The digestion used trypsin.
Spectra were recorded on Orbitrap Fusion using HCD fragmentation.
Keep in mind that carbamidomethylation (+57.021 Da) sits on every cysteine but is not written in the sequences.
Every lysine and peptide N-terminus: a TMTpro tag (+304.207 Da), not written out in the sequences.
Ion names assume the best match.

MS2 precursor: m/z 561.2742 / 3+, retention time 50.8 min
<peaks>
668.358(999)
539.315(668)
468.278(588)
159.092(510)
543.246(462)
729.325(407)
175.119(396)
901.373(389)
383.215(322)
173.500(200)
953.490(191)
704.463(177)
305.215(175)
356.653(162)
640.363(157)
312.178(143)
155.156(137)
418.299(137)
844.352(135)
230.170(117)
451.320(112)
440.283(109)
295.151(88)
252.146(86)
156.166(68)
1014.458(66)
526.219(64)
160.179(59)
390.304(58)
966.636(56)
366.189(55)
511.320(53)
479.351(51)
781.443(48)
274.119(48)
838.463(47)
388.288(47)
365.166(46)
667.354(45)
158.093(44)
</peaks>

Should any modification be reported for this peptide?
No.

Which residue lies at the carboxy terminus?
Arginine, R.

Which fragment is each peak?
175.119 is y1 | 312.178 is y2 | 383.215 is y3 | 543.246 is y4 | 729.325 is y5 | 365.166 is y5(2+) | 844.352 is y6 | 901.373 is y7 | 1014.458 is y8 | 468.278 is b1 | 539.315 is b2 | 668.358 is b3 | 781.443 is b4 | 838.463 is b5 | 953.490 is b6 | 158.093 is y1-NH3 | 295.151 is y2-NH3 | 366.189 is y3-NH3 | 526.219 is y4-NH3 | 356.653 is y5-NH3(2+) | 440.283 is a1 | 511.320 is a2 | 640.363 is a3 | 159.092 is immonium W | 305.215 is whole tag

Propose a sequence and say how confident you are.
1) YAELGDWCAHR	secure

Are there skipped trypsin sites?
Zero.

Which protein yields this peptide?
N-acylglucosamine 2-epimerase (Renbp, P51607), residues 203 to 213.

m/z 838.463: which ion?
The peak at m/z 838.463 is b5: the first 5 residues (YAELG), charge 1+.

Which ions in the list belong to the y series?
y1, y2, y3, y4, y5, y6, y7 and y8.